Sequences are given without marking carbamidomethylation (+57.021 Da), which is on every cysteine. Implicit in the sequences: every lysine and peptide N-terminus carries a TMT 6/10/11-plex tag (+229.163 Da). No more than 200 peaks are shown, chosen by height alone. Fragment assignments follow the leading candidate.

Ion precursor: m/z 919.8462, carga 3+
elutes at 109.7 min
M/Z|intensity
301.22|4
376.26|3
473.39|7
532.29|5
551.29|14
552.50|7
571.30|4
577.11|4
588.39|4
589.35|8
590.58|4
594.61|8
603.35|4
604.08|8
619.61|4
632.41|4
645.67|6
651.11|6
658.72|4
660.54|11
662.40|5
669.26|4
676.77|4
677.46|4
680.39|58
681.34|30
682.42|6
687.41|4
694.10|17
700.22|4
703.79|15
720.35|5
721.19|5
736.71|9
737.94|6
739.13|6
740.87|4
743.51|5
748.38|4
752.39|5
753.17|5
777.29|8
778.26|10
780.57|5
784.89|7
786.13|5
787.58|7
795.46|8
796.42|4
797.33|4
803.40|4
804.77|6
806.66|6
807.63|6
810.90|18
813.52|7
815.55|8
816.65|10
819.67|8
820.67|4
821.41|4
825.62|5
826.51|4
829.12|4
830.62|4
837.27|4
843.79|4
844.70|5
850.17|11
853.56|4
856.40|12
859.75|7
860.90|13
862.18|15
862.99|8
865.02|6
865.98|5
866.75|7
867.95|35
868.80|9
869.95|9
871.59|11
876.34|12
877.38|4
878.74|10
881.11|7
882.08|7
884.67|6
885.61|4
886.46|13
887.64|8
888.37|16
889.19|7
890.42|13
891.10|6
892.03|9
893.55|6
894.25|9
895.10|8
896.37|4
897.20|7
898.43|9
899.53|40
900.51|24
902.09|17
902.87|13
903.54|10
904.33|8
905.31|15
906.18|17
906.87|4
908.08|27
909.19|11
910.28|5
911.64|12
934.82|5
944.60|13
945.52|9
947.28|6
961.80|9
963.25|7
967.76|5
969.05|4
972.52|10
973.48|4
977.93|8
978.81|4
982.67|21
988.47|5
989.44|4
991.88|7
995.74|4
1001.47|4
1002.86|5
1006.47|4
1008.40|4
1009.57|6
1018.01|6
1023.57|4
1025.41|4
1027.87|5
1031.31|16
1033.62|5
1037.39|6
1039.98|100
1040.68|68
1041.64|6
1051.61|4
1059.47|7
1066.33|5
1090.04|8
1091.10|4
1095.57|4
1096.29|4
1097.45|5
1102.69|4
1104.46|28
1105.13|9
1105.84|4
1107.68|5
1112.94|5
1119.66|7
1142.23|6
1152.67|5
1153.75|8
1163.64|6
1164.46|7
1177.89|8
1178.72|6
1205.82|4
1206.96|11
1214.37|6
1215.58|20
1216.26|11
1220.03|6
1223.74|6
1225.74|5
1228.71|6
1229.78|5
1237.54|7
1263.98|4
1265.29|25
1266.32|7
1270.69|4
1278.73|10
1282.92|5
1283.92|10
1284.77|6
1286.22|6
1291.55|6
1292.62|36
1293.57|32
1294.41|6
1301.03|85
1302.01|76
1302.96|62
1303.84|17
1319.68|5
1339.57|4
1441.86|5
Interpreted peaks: y5 at 680.39; y8 +LKD at 1265.29; b5 at 1031.31; b13(2+) at 1039.98; b17(2+) at 1292.62; y5+i at 681.34; y8+i at 1266.32
Likeliest peptide: VKEESSSISSLKDEFTQR
How sure: 99%
Could also be: nothing close
PTMs: only the fixed ones | Formula: C111[13C]12H204N27[15N]3O40 | Theoretical neutral mass: 2756.5165 Da | Error: +0.1 ppm | Share of listed intensity explained: 13% | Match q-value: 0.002 | Organism: Homo sapiens | Residues the ladder does not order: V1-S5, S6-S10, L11-D13, E14-Q17

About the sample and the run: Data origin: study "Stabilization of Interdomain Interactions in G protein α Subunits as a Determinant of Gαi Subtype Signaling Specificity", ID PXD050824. This one is from Homo sapiens. Digest: trypsin. The measurements used Orbitrap Fusion as the mass spectrometer and CID for fragmentation. Fragment masses are of low resolution, good to about 0.5 m/z.